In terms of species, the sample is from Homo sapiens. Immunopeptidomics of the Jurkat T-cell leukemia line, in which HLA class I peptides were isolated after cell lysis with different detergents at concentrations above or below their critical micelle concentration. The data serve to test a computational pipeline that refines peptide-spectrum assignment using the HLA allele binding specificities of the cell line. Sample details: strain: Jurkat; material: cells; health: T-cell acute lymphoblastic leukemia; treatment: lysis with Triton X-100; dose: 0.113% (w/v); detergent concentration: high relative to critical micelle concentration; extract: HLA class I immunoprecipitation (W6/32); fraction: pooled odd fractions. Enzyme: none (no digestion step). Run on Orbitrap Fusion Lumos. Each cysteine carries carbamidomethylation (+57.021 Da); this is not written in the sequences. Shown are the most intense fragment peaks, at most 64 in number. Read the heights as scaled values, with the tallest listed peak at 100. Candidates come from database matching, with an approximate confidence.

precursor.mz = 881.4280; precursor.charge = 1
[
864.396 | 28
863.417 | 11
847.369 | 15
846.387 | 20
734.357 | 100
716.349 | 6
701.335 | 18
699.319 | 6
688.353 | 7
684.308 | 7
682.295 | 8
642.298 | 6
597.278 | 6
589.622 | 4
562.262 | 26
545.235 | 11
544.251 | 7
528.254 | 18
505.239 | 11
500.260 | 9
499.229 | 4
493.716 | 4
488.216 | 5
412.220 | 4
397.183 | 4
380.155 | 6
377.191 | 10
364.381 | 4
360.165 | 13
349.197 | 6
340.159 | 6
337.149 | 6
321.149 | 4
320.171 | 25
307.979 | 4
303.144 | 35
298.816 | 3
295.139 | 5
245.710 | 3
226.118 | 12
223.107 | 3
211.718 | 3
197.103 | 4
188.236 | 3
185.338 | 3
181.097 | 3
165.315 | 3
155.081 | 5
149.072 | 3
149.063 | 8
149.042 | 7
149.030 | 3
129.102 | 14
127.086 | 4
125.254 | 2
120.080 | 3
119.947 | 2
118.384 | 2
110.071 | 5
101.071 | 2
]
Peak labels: 223.107 y2, 337.149 y3, 505.239 y5, 562.262 y6, 320.171 b2, 377.191 b3, 716.349 b7, 488.216 y5-NH3, 545.235 y6-NH3, 701.335 y7-NH3, 528.254 b5-NH3, 642.298 b6-NH3, 699.319 b7-NH3, 349.197 a3, 688.353 a7, 863.417 precursor-H2O, 864.396 precursor-NH3, 226.118 internal GPA, 340.159 internal GPAN, 120.080 immonium F
Best hit: YRGPANGF (prob. 0.99)
Modified residues: none | Theoretical neutral mass: 880.4192 Da | Bonds covered: 5 of 7 | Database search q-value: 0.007 | Source protein: Caprin-1 (CAPRIN1, Q14444) | Protein positions: 625-632 | Precursor neutral mass: 880.421 Da